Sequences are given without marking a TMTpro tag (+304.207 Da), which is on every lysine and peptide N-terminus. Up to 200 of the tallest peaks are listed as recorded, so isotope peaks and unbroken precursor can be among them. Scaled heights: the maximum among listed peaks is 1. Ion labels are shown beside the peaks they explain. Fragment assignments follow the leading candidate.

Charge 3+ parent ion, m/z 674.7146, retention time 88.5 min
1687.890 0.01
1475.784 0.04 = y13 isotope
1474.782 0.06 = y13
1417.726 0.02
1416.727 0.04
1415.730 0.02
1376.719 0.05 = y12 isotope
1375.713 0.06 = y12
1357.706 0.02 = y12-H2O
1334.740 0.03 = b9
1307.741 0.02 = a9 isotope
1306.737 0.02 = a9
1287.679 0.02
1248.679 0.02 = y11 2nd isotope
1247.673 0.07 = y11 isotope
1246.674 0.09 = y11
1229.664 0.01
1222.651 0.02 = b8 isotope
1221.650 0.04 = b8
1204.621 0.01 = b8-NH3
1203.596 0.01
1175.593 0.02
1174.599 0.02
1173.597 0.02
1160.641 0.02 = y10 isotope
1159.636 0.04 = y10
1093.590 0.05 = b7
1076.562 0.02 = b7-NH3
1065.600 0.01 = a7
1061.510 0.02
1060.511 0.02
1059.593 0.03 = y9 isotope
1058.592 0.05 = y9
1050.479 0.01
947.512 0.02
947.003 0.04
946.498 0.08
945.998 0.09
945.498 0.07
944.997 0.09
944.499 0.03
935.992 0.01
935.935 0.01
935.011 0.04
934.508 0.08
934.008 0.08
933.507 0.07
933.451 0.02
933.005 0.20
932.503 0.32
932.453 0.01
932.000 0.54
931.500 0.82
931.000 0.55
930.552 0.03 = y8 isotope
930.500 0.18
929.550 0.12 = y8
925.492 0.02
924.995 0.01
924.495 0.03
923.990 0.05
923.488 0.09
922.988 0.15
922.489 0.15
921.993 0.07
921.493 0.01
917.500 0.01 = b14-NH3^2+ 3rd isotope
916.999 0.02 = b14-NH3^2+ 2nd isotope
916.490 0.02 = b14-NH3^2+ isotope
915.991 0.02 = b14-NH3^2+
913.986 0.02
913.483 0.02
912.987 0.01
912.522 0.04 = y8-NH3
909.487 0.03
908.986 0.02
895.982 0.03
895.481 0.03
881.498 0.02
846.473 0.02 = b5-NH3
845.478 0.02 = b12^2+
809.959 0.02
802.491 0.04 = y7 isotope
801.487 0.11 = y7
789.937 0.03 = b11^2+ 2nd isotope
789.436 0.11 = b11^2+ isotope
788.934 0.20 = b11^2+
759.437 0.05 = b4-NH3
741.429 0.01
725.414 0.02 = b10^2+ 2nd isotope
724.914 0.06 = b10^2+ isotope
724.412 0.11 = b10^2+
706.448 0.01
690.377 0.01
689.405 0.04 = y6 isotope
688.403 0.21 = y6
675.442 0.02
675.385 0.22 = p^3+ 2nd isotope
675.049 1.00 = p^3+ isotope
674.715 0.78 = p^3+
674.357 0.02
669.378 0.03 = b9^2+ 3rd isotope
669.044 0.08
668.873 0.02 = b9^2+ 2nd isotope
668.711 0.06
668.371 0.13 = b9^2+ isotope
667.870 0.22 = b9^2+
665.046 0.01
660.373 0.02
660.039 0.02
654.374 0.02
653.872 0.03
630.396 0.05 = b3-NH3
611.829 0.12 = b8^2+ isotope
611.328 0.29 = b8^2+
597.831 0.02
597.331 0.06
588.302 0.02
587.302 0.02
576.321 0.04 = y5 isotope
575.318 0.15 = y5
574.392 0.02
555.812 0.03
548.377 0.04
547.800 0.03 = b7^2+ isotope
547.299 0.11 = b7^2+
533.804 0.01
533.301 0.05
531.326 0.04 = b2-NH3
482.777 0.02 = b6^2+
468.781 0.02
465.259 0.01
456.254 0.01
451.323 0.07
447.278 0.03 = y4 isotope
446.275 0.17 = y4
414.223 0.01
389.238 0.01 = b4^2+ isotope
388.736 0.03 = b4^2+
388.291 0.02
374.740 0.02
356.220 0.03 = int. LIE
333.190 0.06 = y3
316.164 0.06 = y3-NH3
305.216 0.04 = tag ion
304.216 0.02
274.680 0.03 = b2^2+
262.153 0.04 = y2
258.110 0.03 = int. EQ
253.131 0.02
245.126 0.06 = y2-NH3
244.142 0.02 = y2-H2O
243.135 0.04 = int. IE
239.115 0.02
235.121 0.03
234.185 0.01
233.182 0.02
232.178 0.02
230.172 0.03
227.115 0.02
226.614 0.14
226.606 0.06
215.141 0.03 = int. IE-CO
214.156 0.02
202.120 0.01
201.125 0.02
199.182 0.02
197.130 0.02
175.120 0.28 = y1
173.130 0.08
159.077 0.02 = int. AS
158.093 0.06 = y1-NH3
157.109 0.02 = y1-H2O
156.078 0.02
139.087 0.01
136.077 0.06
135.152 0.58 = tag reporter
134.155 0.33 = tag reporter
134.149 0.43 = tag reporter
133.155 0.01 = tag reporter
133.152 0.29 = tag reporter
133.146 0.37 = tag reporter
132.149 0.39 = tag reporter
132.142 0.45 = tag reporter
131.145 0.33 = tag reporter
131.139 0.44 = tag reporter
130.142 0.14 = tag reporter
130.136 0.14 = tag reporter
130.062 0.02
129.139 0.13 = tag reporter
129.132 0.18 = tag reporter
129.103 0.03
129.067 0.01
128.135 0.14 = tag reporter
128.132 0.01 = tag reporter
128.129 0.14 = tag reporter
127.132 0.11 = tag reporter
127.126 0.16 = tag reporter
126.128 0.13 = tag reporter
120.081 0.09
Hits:
1. SRVESTEQLIEIASR 99%
Chemical formula: C79[13C]7H149N23[15N]2O30; Calculated mass: 2021.1078 Da; Cleavages seen: 13 of 14; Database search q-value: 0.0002; Protein match: Laminin subunit gamma-1 (Lamc1, P02468); Neutral mass: 2021.122 Da

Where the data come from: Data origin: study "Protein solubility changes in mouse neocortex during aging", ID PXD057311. The biological source of the sample is Mus musculus. Protease: trypsin. MS instrument: Orbitrap Exploris 480 | fragmentation: HCD.